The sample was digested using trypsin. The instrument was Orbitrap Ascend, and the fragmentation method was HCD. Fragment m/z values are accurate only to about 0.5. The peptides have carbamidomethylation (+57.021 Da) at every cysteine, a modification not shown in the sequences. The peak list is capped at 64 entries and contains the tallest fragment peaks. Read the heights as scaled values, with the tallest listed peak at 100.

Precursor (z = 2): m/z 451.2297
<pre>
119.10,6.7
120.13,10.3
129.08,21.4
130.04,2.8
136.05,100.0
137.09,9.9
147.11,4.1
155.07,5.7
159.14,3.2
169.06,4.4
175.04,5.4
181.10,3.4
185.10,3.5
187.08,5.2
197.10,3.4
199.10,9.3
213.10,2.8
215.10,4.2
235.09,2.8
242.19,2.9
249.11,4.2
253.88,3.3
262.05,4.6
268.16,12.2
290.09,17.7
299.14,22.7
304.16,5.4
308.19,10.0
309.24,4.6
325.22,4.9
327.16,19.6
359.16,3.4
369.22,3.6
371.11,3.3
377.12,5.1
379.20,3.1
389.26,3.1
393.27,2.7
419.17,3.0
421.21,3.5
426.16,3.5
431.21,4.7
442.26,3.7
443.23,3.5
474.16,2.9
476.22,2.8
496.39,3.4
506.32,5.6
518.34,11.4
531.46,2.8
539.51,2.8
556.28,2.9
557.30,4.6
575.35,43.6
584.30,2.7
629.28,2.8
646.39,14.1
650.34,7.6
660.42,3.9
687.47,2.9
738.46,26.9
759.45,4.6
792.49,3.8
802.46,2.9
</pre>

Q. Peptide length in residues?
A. It contains 7 residues.

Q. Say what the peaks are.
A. 155.07 y(1), 268.16 y(2), 431.21 y(3), 518.34 y(4), 575.35 y(5), 738.46 y(6), 327.16 b(2), 557.30 y(5)-H2O, 299.14 a(2)

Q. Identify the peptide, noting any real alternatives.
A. YYGSYLK(+8)
Match probability: 99%

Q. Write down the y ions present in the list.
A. y1, y2, y3, y4, y5 and y6.